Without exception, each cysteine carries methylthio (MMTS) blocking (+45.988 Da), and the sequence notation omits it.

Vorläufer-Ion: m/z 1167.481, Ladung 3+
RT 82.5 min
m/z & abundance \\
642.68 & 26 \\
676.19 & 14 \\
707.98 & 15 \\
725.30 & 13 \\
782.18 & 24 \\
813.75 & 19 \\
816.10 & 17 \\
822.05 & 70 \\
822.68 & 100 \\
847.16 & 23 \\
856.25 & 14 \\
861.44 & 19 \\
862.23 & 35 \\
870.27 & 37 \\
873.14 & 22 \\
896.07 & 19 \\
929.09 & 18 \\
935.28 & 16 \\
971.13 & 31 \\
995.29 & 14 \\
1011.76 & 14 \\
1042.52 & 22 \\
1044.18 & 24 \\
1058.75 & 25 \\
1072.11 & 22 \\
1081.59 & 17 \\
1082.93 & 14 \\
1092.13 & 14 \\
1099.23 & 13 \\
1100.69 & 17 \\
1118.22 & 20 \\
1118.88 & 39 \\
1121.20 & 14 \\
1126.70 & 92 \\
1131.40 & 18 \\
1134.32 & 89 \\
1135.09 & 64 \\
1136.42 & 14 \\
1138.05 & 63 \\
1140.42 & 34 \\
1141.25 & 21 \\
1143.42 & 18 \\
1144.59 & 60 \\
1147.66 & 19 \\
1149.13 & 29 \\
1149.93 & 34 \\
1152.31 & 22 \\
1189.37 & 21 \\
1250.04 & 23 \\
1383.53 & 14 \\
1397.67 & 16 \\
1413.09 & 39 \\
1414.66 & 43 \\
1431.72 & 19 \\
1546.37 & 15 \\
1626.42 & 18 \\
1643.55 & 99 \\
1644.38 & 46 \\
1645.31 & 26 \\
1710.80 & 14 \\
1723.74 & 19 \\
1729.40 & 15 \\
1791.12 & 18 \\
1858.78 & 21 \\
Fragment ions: {"b13^2": 707.98, "y16^2": 822.68, "y8": 870.27, "y17^2": 896.07, "y9": 971.13, "y10": 1042.52, "y19^2": 1044.18, "y20^2": 1100.69, "b20^2": 1121.20, "y21^2": 1136.42, "b21-H2O^2": 1147.66, "y11": 1189.37, "b13-NH3": 1397.67, "b13": 1414.66, "y14": 1431.72, "y15": 1546.37, "y16": 1643.55, "y16 iso1": 1644.38, "b15": 1710.80}
Putative peptide: QTFTGHESDINAICFFPN(deam)GNAFATGSDDATCR
Confidence: moderate, 80%
Could also be: QTFTGHESDINAICFFPNGN(deam)AFATGSDDATCR (very low, 5%); something else (very low, 15%)
Positional isomers that this scan does not fully resolve.
Protein: Guanine nucleotide-binding protein G(I)/G(S)/G(T) subunit beta-1 (GNB1, P62873)
Residues: 220-251
Neutral mass: 3499.421 Da

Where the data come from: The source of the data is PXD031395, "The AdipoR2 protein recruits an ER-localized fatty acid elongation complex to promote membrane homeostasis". Species in the dataset: Caenorhabditis elegans and Homo sapiens. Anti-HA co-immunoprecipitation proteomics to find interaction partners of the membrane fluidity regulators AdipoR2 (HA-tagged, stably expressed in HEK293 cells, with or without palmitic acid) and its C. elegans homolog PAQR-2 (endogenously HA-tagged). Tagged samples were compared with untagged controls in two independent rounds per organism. The peptides result from digestion with trypsin. Peptides were fragmented with CID. Fragments were measured at unit resolution, so match them within 0.5 m/z.